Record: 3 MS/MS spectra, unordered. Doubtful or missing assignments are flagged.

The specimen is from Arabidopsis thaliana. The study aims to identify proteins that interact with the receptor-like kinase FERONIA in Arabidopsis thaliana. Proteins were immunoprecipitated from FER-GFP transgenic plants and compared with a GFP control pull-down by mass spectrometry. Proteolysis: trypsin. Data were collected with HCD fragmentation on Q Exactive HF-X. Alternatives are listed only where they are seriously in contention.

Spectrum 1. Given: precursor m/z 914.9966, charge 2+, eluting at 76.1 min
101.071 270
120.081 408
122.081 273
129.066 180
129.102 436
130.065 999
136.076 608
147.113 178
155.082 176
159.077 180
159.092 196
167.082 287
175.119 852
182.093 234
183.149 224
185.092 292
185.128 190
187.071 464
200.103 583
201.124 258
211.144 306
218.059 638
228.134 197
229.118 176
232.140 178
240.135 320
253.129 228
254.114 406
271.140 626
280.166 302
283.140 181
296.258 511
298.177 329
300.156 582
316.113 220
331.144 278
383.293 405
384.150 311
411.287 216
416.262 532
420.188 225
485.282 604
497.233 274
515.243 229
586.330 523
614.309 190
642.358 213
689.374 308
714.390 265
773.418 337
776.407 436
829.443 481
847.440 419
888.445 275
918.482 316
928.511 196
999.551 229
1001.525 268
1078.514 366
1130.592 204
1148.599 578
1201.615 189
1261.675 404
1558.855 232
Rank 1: QAAPSIIFIDEIDAIGR
Certainty: firm
Close rivals: none in contention
Fragment assignments: 101.071 (a_1), 120.081 (immonium F), 175.119 (y_1), 182.093 (b_2-H2O), 200.103 (b_2), 232.140 (y_2), 240.135 (int AAP), 253.129 (b_3-H2O), 254.114 (b_3-NH3), 271.140 (b_3), 280.166 (int PSI-H2O), 298.177 (int PSI), 300.156 (int IDA), 416.262 (y_4), 773.418 (y_7), 888.445 (y_8), 1001.525 (y_9), 1130.592 (y_10-H2O), 1148.599 (y_10), 1261.675 (y_11), 1558.855 (y_14)

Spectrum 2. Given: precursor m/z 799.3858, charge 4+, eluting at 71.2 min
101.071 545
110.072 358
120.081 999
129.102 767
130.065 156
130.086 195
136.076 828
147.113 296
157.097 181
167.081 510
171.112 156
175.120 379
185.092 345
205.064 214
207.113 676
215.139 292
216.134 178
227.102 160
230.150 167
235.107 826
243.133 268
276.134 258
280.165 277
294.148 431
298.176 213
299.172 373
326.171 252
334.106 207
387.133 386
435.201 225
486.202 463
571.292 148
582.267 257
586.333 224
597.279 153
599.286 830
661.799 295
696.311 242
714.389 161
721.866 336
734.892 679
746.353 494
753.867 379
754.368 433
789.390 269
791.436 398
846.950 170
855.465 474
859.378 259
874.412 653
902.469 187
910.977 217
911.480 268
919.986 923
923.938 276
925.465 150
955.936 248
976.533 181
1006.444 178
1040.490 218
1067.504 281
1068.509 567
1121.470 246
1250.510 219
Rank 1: C(cam)PEVLFQPSLIGM(ox)EAPGIHETTYNSIM(ox)K
Certainty: good
Close rivals: none in contention
Protein match: Actin-7 (ACT7, P53492)
Taxon: Arabidopsis thaliana
Fragment assignments: 101.071 (immonium Q), 110.072 (immonium H), 120.081 (immonium F), 129.102 (y_1-H2O), 130.086 (y_1-NH3), 136.076 (immonium Y), 147.113 (y_1), 230.150 (y_2-CH4SO), 280.165 (int PSL-H2O), 294.148 (y_2), 298.176 (int PSL), 326.171 (int PEV), 334.106 (int GM(ox)E), 387.133 (b_3), 486.202 (b_4), 571.292 (a_5), 599.286 (b_5), 721.866 (y_13-CH4SO 2+), 746.353 (b_6), 753.867 (y_13 2+), 754.368 (y_13 2+ 13C), 789.390 (y_14 2+), 874.412 (b_7), 923.938 (y_17-CH4SO 2+), 955.936 (y_17 2+), 1040.490 (b_9-H2O)

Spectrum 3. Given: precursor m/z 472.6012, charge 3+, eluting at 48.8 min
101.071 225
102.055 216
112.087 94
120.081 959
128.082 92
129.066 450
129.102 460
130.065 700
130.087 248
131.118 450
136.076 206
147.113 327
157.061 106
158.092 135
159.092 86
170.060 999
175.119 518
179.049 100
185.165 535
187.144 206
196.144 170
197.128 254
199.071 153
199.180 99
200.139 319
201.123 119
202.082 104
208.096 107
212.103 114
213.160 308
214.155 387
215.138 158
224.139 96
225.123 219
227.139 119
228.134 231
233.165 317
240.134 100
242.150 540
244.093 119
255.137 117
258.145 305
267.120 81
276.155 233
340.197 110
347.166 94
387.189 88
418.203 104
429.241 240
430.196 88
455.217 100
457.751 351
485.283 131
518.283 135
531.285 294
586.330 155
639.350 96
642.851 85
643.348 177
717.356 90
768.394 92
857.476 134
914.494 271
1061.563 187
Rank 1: IQIFGPNKLEEK
Certainty: tentative
Close rivals: LQIFGPNKLEEK (tentative)
The sequence fits with Ile and with Leu.
Fragment assignments (best match): 101.071 (immonium Q), 102.055 (immonium E), 120.081 (immonium F), 129.102 (y_1-H2O), 130.087 (y_1-NH3), 147.113 (y_1), 214.155 (a_2), 224.139 (b_2-H2O), 225.123 (b_2-NH3), 242.150 (b_2), 258.145 (y_2-H2O), 276.155 (y_2), 340.197 (int PNK), 387.189 (y_3-H2O), 429.241 (y_7 2+), 457.751 (y_8 2+), 518.283 (y_4), 531.285 (y_9 2+), 639.350 (b_6-NH3), 642.851 (y_11-H2O 2+), 643.348 (y_11-NH3 2+), 857.476 (y_7), 914.494 (y_8), 1061.563 (y_9)